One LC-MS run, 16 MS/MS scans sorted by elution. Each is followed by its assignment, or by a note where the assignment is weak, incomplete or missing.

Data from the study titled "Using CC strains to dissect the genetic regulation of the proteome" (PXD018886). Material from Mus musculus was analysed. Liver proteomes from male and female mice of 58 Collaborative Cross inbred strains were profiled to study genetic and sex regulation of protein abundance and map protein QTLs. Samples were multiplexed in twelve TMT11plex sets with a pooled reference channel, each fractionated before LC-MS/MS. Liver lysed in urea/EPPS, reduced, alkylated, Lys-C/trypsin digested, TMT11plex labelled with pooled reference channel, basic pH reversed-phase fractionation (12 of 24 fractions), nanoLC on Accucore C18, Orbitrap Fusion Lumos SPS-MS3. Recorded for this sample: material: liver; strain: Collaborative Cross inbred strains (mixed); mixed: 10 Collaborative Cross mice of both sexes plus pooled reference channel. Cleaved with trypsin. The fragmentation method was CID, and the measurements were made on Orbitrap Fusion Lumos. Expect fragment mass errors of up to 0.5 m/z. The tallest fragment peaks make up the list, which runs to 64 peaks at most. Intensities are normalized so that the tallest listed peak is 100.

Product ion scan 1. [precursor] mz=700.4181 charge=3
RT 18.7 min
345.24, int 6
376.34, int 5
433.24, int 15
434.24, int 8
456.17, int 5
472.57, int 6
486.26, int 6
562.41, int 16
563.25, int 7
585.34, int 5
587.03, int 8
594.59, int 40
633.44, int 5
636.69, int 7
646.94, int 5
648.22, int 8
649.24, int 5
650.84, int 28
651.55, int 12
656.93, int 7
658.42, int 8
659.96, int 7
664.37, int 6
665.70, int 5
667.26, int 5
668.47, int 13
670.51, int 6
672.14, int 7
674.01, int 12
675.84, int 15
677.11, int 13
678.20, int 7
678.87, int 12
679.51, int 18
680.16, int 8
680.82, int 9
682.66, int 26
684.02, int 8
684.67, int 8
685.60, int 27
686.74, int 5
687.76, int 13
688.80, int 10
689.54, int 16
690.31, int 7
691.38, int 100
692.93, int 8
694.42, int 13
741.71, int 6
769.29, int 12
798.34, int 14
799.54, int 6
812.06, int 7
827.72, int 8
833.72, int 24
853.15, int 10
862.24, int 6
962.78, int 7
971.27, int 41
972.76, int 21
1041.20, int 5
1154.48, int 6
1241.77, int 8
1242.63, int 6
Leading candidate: [+229.1629]-DIK[+229.1629]GVSEIVHEGK[+229.1629] with an M+1 precursor
Confidence: strong
Other candidates: none close
Molecular formula: C85[13C]12H163N20[15N]3O27 | Source protein: Fatty acid-binding protein, liver (Fabp1, P12710) | Protein positions: 34-46
Ion assignments:
376.34: y1
433.24: y2
562.41: y3
798.34: y5
456.17: y6++
345.24: b1
971.27: b5
486.26: b5++
594.59: b7++
650.84: b8++
769.29: b10++
833.72: b11++
691.38: b9-H2O++
853.15: b12-H2O++
694.42: p-H2O+++
563.25: y3 iso1

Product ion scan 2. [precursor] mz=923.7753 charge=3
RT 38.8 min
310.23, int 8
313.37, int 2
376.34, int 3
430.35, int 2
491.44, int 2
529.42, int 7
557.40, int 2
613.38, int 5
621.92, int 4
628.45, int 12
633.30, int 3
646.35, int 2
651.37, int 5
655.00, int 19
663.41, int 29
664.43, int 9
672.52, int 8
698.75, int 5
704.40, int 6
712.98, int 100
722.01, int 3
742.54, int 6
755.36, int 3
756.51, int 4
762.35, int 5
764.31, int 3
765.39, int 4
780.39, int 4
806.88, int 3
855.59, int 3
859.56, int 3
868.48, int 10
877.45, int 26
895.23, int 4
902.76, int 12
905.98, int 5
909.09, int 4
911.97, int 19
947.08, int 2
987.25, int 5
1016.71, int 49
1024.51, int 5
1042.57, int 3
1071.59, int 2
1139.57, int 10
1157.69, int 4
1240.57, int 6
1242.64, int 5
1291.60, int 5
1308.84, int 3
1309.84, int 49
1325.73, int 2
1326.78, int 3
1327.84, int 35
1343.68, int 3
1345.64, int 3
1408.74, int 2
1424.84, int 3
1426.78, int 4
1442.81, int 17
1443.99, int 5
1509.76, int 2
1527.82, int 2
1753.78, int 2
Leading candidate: no reliable match

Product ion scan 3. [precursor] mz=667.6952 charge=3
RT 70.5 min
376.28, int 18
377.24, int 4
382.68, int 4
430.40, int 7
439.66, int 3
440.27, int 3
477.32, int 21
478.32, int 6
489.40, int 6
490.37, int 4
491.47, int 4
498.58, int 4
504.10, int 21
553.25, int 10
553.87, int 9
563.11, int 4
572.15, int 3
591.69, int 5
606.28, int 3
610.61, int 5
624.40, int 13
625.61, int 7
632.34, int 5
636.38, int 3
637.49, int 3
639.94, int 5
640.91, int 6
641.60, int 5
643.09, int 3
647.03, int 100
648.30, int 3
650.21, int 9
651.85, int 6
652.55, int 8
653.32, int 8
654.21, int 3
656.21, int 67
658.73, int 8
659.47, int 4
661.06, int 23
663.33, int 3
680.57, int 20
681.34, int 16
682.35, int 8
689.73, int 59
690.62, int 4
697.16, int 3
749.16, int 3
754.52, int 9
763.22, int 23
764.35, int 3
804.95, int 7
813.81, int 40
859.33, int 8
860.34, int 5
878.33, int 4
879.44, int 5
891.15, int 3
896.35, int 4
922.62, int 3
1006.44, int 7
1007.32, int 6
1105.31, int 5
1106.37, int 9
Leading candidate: [+229.1629]-C[+57.0215]LC[+57.0215]PVFVNTGFTK[+229.1629]
Confidence: very strong
Other candidates: none close
Molecular formula: C85[13C]8H147N19[15N]2O23S2 | Source protein: 17-beta-hydroxysteroid dehydrogenase 13 (Hsd17b13, Q8VCR2) | Protein positions: 215-227
Ion assignments:
376.28: y1
477.32: y2
624.40: y3
681.34: y4
859.33: b5
1006.44: b6
504.10: b6++
553.25: b7++
689.73: b10++
763.22: b11++
813.81: b12++
680.57: b10-H2O++
661.06: b9++ or y10-H2O++
377.24: y1 iso1
478.32: y2 iso1
682.35: y4 iso1
860.34: b5 iso1

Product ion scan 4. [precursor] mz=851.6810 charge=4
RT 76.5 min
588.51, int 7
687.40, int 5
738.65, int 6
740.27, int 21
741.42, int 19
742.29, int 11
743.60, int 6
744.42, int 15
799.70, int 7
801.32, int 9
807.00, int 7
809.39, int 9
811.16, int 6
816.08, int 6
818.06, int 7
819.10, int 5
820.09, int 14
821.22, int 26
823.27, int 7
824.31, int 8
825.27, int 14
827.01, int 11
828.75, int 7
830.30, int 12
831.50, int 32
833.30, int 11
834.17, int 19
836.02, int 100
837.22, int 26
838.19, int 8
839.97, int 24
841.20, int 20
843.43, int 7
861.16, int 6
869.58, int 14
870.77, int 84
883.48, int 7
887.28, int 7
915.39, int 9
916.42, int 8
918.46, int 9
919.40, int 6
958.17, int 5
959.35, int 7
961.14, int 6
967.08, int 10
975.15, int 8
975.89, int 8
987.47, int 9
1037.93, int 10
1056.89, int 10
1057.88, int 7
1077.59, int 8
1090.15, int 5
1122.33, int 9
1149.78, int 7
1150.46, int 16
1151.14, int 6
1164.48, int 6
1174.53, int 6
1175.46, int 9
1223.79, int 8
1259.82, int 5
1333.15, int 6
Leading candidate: [+229.1629]-TTGVVLDSGDGVTHAVPIYEGFAM[+15.9949]PHSIMR with an M+1 precursor
Confidence: strong
Other candidates: none close
Molecular formula: C147[13C]4H237N38[15N]O46S2
Ion assignments:
740.27: y6
887.28: y7
801.32: y22+++
830.30: y23+++
687.40: b5
915.39: b7
1174.53: b10
975.15: b18++
1056.89: b19++
1149.78: b21++

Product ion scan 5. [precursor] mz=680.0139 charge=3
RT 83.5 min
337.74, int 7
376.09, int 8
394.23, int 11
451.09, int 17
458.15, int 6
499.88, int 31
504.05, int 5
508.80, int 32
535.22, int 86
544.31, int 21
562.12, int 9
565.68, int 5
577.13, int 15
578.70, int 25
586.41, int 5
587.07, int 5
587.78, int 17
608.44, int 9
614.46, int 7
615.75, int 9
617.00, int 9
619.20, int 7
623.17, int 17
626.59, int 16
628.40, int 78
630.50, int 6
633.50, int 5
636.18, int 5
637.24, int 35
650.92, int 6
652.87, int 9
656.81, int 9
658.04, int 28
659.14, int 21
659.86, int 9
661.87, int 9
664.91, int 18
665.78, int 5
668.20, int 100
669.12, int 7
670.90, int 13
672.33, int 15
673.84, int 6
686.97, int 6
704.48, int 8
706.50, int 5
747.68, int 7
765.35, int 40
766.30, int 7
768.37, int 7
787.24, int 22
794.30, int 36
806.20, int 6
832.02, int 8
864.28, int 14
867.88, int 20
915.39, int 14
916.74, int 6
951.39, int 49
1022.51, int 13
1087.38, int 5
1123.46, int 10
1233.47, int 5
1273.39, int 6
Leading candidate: [+229.1629]-TMDPLQTASVQWFER
Confidence: very strong
Other candidates: none close
Molecular formula: C88[13C]4H141N22[15N]O27S | Source protein: Adenylosuccinate lyase (Adsl, P54822) | Protein positions: 315-329
Ion assignments:
451.09: y3
637.24: y4
765.35: y5
864.28: y6
951.39: y7
1022.51: y8
1123.46: y9
562.12: y9++
626.59: y10++
577.13: b3
787.24: b5
394.23: b5++
915.39: b6
508.80: b7++
1087.38: b8
544.31: b8++
587.78: b9++
794.30: b12++
867.88: b13++
619.20: y4-H2O
1233.47: y10-H2O
499.88: b7-H2O++
535.22: b8-H2O++
578.70: b9-H2O++
628.40: b10-H2O++
766.30: y5 iso1

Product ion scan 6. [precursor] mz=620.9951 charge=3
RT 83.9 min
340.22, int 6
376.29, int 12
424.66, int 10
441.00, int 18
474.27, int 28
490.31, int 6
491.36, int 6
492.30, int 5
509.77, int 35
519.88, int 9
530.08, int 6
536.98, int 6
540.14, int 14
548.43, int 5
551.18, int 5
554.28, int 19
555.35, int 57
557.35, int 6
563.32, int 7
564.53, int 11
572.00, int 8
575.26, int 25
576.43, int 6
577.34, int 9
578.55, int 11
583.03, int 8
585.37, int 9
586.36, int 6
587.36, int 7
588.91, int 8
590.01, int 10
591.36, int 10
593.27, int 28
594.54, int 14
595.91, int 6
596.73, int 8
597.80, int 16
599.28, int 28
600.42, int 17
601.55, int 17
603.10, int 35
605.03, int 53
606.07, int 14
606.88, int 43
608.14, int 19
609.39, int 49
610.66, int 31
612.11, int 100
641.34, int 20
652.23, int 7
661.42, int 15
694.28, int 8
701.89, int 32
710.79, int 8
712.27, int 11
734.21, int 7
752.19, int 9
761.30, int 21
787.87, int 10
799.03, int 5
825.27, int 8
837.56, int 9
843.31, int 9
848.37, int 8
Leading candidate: [+229.1629]-YTPEQVAMATVTALH
Confidence: strong
Other candidates: none close
Molecular formula: C80[13C]4H134N19[15N]O25S | Source protein: Fructose-bisphosphate aldolase B (Aldob, Q91Y97) | Protein positions: 244-258
Ion assignments:
340.22: y3
441.00: y4
540.14: y5
641.34: y6
712.27: y7
843.31: y8
591.36: b3
848.37: b5
509.77: b7++
575.26: b8++
610.66: b9++
661.42: b10++
710.79: b11++
761.30: b12++
694.28: y7-H2O
701.89: b11-H2O++

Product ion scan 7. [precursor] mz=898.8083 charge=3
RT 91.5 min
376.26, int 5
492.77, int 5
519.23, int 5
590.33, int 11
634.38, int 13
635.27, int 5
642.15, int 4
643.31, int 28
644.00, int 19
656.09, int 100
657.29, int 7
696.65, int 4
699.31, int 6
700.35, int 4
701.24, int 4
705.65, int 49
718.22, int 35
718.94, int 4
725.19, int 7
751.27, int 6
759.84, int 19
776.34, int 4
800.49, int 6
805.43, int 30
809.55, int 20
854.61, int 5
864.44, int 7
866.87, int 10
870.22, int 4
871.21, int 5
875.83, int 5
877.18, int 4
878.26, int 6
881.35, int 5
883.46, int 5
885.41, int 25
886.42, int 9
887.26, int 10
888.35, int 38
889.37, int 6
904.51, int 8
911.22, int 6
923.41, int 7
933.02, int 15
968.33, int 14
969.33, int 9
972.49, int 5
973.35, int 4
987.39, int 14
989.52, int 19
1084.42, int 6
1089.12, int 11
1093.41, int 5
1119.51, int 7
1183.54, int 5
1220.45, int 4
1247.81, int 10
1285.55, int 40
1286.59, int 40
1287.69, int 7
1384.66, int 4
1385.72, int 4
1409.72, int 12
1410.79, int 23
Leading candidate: [+229.1629]-EAGFPPGVVNIVPGYGPTAGAAISSH
Confidence: strong
Other candidates: none close
Molecular formula: C120[13C]4H189N30[15N]O36 | Source protein: Aldehyde dehydrogenase 1A1 (Aldh1a1, P24549) | Protein positions: 211-236
Ion assignments:
642.15: y7
968.33: y11
1285.55: y14
643.31: y14++
1384.66: y15
885.41: b7
656.09: b11++
1409.72: b12
705.65: b12++
883.46: b16-H2O++
634.38: b4 or y14-H2O++
886.42: b7 iso1
969.33: y11 iso1
1286.59: y14 iso1

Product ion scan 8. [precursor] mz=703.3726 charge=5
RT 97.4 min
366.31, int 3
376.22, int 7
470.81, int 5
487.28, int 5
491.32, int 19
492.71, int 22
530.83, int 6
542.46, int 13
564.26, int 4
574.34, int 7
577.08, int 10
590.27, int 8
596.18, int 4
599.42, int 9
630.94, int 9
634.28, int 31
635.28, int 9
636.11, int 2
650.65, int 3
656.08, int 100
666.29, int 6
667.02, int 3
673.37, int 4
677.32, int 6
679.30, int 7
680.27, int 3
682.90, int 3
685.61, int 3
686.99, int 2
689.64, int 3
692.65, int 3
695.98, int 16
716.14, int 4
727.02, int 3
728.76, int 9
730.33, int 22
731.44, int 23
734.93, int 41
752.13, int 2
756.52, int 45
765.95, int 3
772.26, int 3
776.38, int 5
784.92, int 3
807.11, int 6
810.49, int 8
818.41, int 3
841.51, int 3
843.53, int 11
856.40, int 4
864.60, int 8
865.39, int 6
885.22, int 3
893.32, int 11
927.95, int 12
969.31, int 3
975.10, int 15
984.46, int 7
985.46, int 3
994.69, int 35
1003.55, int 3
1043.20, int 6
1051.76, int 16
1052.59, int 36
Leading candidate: [+229.1629]-EAGFPPGVVNIVPGYGPTAGAAISSHMDVDK[+229.1629] with an M+1 precursor
Confidence: very strong
Other candidates: none close
Molecular formula: C152[13C]8H249N37[15N]2O47S | Source protein: Aldehyde dehydrogenase 1A1 (Aldh1a1, P24549) | Protein positions: 211-241
Ion assignments:
376.22: y1
491.32: y2
590.27: y3
630.94: y9++
730.33: y12++
577.08: y15+++
893.32: y16++
975.10: y17++
734.93: y20+++
843.53: y23+++
927.95: y26+++
634.28: b4
731.44: b5
984.46: b8
492.71: b8++
542.46: b9++
599.42: b10++
656.08: b11++
818.41: y5-H2O
994.69: y18-H2O++
810.49: b6-H2O or y22+++
635.28: b4 iso1
985.46: b8 iso1

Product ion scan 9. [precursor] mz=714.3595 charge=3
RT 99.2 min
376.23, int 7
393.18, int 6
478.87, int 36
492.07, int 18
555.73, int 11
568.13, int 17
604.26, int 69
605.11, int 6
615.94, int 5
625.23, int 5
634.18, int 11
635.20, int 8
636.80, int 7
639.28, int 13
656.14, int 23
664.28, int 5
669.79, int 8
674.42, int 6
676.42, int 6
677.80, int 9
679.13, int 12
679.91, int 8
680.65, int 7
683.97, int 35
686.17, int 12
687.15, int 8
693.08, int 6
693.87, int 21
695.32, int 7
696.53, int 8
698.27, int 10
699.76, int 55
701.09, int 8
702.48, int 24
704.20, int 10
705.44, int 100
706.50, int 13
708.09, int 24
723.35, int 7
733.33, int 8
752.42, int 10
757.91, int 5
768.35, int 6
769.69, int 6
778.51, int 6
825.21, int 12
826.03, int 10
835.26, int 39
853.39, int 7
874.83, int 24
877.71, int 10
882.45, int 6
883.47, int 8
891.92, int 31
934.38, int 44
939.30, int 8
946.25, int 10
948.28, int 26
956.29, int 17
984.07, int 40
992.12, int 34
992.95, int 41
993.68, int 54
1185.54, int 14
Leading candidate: no reliable match

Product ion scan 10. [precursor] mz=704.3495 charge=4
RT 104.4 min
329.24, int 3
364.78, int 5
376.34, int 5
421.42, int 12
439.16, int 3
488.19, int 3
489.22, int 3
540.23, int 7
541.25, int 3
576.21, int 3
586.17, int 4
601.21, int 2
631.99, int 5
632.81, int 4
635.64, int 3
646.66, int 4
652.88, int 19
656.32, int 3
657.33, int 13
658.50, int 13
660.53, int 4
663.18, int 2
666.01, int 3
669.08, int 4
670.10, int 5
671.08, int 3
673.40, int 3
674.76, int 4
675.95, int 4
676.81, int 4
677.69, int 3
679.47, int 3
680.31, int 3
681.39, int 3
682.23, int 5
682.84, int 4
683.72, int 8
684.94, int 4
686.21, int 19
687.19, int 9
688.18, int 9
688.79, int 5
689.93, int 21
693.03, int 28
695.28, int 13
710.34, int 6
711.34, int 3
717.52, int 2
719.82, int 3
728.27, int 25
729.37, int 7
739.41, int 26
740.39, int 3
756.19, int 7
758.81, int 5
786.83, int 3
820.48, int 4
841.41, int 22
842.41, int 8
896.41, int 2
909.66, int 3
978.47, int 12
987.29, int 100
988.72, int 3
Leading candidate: [+229.1629]-QDLAAIPDFQSGAMENWGLTTYR with an M+1 precursor
Confidence: strong
Other candidates: none close
Molecular formula: C122[13C]4H190N31[15N]O39S
Ion assignments:
439.16: y3
540.23: y4
896.41: y7
987.29: y17++
657.33: b4
728.27: b5
841.41: b6
421.42: b6++
541.25: y4 iso1
729.37: b5 iso1
842.41: b6 iso1

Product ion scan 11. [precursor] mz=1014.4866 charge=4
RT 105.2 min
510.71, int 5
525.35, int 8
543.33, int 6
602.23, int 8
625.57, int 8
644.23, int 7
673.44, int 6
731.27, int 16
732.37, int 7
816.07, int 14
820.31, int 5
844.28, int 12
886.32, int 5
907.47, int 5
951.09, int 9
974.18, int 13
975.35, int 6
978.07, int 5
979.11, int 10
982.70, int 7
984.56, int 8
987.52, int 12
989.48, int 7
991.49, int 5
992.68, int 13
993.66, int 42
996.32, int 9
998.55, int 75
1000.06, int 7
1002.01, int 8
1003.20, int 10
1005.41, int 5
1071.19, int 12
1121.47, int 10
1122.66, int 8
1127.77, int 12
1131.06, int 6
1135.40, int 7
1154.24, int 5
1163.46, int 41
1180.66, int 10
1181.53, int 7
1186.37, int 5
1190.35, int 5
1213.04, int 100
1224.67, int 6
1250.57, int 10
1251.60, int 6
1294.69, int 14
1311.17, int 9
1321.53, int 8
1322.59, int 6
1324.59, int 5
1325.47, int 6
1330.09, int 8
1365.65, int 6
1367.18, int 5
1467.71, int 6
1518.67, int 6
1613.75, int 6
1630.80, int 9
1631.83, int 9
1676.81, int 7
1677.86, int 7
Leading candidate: [+229.1629]-GEADAM[+15.9949]SLDGGFAYVAGHC[+57.0215]GLVPVLAEN[+0.9840]YLSTHSSGR
Confidence: weak
Other candidates: [+229.1629]-GEADAM[+15.9949]SLDGGFAYVAGHC[+57.0215]GLVPVLAENYLSTHSSGR with an M+1 precursor - very weak
Either deamidation, or the instrument picked a heavier isotope.
Ion assignments (top candidate):
543.33: y5
644.23: y6
731.27: y7
844.28: y8
951.09: y18++
1294.69: y24++
1330.09: y25++
974.18: y28+++
602.23: b4
673.44: b5
820.31: b6
907.47: b7
1135.40: b9
1467.71: b13
1630.80: b14
816.07: b14++
1367.18: b25++
525.35: y5-H2O
1163.46: y22++ or b21++
1213.04: y23++ or b22++
732.37: y7 iso1

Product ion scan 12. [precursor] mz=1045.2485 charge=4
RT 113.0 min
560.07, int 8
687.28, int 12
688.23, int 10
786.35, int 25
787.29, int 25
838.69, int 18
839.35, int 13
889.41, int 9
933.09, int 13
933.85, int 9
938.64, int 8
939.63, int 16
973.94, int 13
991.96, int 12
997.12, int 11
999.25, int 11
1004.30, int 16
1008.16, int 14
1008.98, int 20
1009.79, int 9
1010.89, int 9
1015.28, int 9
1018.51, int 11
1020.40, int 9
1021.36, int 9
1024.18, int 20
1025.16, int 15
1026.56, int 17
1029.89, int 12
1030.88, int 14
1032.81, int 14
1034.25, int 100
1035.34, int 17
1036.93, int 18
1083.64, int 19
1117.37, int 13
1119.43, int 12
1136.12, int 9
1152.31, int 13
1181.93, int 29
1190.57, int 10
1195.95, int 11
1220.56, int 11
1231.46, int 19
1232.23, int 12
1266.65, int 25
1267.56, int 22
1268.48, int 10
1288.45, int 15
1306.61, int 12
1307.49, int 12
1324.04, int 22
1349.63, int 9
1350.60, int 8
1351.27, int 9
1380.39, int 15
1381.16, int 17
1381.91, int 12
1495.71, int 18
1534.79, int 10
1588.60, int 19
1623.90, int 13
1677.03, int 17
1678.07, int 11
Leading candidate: [+229.1629]-SPC[+57.0215]IVFADADLDIAVEFAHHGVFYHQGQC[+57.0215]C[+57.0215]VAASR with an M+1 precursor
Confidence: moderate
Other candidates: none close
Ion assignments:
1008.16: y9
1136.12: y10
1380.39: y24++
687.28: b4
786.35: b5
1004.30: b7
1119.43: b8
1190.57: b9
1034.25: y18-H2O++ or y18-NH3++

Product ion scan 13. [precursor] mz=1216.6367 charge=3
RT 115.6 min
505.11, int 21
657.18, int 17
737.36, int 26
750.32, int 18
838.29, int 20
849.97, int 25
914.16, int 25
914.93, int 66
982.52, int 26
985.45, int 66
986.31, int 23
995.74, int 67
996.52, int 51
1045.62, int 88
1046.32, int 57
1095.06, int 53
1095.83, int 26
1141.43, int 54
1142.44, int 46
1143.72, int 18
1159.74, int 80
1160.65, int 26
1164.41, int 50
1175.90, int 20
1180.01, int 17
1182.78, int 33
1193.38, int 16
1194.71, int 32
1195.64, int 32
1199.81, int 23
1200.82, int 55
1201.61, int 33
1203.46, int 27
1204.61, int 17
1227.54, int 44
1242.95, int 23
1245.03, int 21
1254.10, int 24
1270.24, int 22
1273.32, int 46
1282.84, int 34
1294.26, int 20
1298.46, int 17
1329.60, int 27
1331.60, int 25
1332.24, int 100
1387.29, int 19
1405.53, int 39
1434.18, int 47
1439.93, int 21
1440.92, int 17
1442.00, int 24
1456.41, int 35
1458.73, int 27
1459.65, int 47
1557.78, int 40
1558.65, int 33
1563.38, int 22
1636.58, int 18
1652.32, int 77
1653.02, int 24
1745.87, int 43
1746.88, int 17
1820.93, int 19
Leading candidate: [+229.1629]-DPTNIK[+229.1629]WGEAGAEYVVESTGVFTTMEK[+229.1629] with an M+1 precursor
Confidence: strong
Other candidates: none close
Molecular formula: C155[13C]12H259N34[15N]3O51S
Ion assignments:
505.11: y2
737.36: y4
838.29: y5
985.45: y6
1141.43: y8
1329.60: y10
1458.73: y11
1557.78: y12
1652.32: y26++
657.18: b4
750.32: b9++
849.97: b12++
914.93: b13++
995.74: b14++
1045.62: b15++
1095.06: b16++
1159.74: b17++
1203.46: b18++
1254.10: b19++
1331.60: b21++
1405.53: b22++
1636.58: b26++
1273.32: b20-H2O++
986.31: y6 iso1
1142.44: y8 iso1
1558.65: y12 iso1

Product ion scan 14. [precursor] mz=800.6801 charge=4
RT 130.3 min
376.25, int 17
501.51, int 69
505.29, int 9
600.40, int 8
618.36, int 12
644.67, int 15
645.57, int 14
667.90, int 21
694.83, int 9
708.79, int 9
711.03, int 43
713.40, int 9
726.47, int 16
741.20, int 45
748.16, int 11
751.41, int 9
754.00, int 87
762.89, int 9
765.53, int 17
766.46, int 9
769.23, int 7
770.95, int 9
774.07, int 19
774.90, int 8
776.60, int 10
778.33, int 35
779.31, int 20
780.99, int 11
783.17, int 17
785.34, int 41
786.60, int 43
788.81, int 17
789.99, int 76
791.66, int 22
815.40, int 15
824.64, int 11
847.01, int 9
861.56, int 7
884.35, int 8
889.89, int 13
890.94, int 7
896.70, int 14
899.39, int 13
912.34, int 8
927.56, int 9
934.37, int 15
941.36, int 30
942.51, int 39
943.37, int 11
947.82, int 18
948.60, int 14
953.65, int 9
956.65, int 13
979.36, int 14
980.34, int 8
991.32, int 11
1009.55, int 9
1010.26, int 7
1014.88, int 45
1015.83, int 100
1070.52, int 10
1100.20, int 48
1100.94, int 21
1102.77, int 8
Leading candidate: [+229.1629]-GIISILDEEC[+57.0215]LRPGEATDLTFLEK[+229.1629] plus a sodium ion in place of a proton (+21.982 Da), site not determined
Confidence: strong
Other candidates: none close
Source protein: Unconventional myosin-Ic (Myo1c, Q9WTI7) | Protein positions: 489-512
Ion assignments:
376.25: y1
505.29: y2
618.36: y3
765.53: y4
786.60: y12++
667.90: y15+++
711.03: y16+++
754.00: y17+++
896.70: y21+++
934.37: y22+++
713.40: b5
941.36: b7
1070.52: b8
956.65: b15++
766.46: y4 iso1

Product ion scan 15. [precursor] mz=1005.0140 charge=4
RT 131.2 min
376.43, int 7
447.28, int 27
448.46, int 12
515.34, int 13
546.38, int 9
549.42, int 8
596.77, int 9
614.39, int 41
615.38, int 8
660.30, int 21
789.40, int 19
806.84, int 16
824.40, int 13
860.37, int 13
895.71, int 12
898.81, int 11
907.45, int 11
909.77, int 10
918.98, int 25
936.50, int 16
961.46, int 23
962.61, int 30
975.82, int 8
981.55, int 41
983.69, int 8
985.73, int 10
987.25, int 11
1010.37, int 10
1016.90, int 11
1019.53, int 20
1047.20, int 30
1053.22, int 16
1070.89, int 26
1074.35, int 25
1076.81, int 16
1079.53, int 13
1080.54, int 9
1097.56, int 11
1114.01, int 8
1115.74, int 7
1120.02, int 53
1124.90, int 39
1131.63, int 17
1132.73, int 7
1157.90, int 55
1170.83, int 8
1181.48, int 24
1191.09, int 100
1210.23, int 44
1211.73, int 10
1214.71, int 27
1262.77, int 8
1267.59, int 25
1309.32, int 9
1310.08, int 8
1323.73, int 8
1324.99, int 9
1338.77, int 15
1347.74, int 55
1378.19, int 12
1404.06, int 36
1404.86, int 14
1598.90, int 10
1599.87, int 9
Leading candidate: [+229.1629]-VGEVPLADSILC[+57.0215]DGLTDAFHN[+0.9840]YHMGITAENVAK[+229.1629]
Confidence: weak
Other candidates: [+229.1629]-VGEVPLADSILC[+57.0215]DGLTDAFHNYHMGITAENVAK[+229.1629] with an M+1 precursor - weak
Either deamidation, or the instrument picked a heavier isotope.
Source protein: Acetyl-Coenzyme A acetyltransferase 3 (Acat3, Q80X81) | Protein positions: 137-169
Ion assignments (top candidate):
447.28: y2
546.38: y3
660.30: y4
789.40: y5
860.37: y6
961.46: y7
1131.63: y9
1262.77: y10
981.55: y15++
1016.90: y16++
1074.35: y17++
1124.90: y18++
1181.48: y19++
1210.23: y20++
1267.59: y21++
1347.74: y22++
1404.06: y23++
936.50: y23+++
515.34: b3
614.39: b4
824.40: b6
1010.37: b8
1097.56: b9
549.42: b9++
1323.73: b11
1598.90: b13
1170.83: b20++
1378.19: b23++
1053.22: b27+++
1076.81: b28+++
1120.02: b29+++
1157.90: b30+++
1191.09: b31+++
1214.71: b32+++
1338.77: y22-H2O++
1079.53: b9-H2O
1019.53: b18-H2O++ or b26+++
615.38: b4 iso1
1080.54: b9-H2O iso1
1132.73: y9 iso1
1599.87: b13 iso1

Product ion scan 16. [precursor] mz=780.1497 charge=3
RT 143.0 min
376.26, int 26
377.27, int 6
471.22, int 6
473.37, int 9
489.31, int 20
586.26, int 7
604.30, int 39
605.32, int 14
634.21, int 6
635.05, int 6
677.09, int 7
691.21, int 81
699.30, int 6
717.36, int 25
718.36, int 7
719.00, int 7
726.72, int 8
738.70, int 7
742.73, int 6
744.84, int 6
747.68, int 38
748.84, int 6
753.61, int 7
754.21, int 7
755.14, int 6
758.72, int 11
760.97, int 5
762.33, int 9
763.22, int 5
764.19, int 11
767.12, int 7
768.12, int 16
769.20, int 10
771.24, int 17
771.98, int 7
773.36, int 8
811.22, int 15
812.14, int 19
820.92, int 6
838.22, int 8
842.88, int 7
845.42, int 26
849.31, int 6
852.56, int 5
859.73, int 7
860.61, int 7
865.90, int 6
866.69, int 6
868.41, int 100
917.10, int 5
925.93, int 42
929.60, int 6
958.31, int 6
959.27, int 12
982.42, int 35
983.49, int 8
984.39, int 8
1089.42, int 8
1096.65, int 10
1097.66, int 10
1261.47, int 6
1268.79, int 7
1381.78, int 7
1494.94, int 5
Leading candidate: LPPGPTPLPIIGNILQLDLK[+229.1629]
Confidence: strong
Other candidates: none close
Molecular formula: C108[13C]4H189N24[15N]O28
Ion assignments:
376.26: y1
489.31: y2
604.30: y3
717.36: y4
845.42: y5
773.36: b8
1096.65: b11
634.21: b13++
691.21: b14++
747.68: b15++
811.22: b16++
868.41: b17++
925.93: b18++
982.42: b19++
471.22: y2-H2O
586.26: y3-H2O
699.30: y4-H2O
377.27: y1 iso1
605.32: y3 iso1
718.36: y4 iso1